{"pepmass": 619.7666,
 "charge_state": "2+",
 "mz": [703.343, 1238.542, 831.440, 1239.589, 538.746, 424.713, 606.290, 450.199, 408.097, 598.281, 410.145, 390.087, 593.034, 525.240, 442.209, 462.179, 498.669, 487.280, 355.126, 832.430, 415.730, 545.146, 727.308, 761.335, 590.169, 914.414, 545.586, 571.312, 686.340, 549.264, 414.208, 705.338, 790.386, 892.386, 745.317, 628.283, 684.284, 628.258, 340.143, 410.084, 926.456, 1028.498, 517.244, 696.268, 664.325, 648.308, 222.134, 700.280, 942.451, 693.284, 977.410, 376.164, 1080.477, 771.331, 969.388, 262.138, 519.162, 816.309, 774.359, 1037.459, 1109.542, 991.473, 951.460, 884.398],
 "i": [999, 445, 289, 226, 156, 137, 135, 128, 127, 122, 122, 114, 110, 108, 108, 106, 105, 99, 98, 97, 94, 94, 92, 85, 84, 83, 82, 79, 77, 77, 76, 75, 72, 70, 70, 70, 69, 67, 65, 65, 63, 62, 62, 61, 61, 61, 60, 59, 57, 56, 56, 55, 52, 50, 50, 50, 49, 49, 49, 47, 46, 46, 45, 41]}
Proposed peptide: C[+57.0215]SC[+57.0215]KPGVMGDK - very strong
Mass error: -5.4 ppm | Share of listed intensity explained: 34% | Bond coverage: 7 of 10 | Residues the ladder does not order: C1-S2, M8-G9, D10-K11
Fragment assignments:
  262.138 y2
  450.199 y4
  549.264 y5
  606.290 y6
  703.343 y7
  831.440 y8
  991.473 y9
  408.097 b3
  977.410 b9
  390.087 b3-18
  519.162 b4-17
  771.331 b7-18
  376.164 SC[+57.0215]K internal
  442.209 PGVMG internal

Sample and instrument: Origin (species): Mus musculus. Sample details: material: sperm from caudal epididymis; time: 8 weeks old; multiplexed genotypes: Tmem232 knockout and wild type. The protease used was trypsin. Spectra from timsTOF Pro. The peak lists were processed by MaxQuant, which moves fragments of known charge to their 1+ m/z.